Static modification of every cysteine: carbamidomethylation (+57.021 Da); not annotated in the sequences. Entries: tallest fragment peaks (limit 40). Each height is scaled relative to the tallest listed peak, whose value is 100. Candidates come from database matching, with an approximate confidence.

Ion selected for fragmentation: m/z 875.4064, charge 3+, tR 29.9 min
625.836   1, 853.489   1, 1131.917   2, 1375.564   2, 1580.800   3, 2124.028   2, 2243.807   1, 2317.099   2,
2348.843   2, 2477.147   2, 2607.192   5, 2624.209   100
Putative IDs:
  FCGHENLADGHHPGNQPILSPGNR, 60%
Measured neutral mass: 2623.197 Da
Peak assignments:
625.836   1 (n/a), 853.489   1 (y8), 1131.917   2 (n/a), 1375.564   2 (b12), 1580.800   3 (y15), 2124.028   2 (n/a), 2243.807   1 (n/a), 2317.099   2 (y22),
2348.843   2 (n/a), 2477.147   2 (y23), 2607.192   5 (n/a), 2624.209   100 (prec)

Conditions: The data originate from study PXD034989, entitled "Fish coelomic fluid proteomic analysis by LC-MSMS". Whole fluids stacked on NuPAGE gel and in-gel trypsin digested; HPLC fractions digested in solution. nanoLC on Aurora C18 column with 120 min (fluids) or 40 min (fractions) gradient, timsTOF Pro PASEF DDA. The protein sample was treated with trypsin for digestion. MS/MS acquired on timsTOF Pro.